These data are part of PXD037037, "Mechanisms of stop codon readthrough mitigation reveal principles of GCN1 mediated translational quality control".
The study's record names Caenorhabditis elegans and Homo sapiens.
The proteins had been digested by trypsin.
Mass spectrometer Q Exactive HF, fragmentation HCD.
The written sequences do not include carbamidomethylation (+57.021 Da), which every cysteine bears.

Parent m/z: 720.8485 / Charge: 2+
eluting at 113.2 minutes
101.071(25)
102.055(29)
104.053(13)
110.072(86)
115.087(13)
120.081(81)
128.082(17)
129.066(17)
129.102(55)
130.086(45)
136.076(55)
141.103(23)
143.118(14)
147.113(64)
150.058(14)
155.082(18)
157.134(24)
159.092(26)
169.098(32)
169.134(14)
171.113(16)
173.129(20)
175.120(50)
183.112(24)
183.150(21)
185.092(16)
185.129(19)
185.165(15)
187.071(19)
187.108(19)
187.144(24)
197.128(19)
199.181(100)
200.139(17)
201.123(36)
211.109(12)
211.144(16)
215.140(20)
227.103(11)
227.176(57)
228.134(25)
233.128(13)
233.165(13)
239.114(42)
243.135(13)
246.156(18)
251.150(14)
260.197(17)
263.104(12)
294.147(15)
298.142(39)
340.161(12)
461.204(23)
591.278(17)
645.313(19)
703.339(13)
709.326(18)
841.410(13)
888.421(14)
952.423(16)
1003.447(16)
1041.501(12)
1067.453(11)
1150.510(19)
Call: ILFDGWSAQEM[Oxidation]K
Assignment confidence: 99%
Elemental formula: C65H97N15O20S
Monoisotopic mass: 1439.6755 Da
Error: +4.8 ppm
Share of listed intensity explained: 36%
From protein: GH18 domain-containing protein (chil-10, Q18607)
Position in protein: 134-145
Measured neutral mass: 1439.682 Da
Stretches of unproven order: G5-W6, S7-E10
Peak identities:
101.071(25) immonium Q
102.055(29) immonium E
104.053(13) immonium M
110.072(86) unknown
115.087(13) unknown
120.081(81) immonium F
128.082(17) unknown
129.066(17) unknown
129.102(55) y1-H2O
130.086(45) y1-NH3
136.076(55) unknown
141.103(23) unknown
143.118(14) unknown
147.113(64) y1
150.058(14) unknown
155.082(18) unknown
157.134(24) unknown
159.092(26) immonium W
169.098(32) unknown
169.134(14) unknown
171.113(16) unknown
173.129(20) unknown
175.120(50) unknown
183.112(24) unknown
183.150(21) unknown
185.092(16) unknown
185.129(19) unknown
185.165(15) unknown
187.071(19) unknown
187.108(19) unknown
187.144(24) unknown
197.128(19) unknown
199.181(100) a2
200.139(17) unknown
201.123(36) unknown
211.109(12) unknown
211.144(16) unknown
215.140(20) unknown
227.103(11) unknown
227.176(57) b2
228.134(25) unknown
233.128(13) unknown
233.165(13) unknown
239.114(42) unknown
243.135(13) unknown
246.156(18) unknown
251.150(14) unknown
260.197(17) unknown
263.104(12) unknown
294.147(15) y2
298.142(39) unknown
340.161(12) unknown
461.204(23) unknown
591.278(17) unknown
645.313(19) unknown
703.339(13) unknown
709.326(18) y6
841.410(13) unknown
888.421(14) y8-CH4SO
952.423(16) y8
1003.447(16) y9-CH4SO
1041.501(12) unknown
1067.453(11) y9
1150.510(19) unknown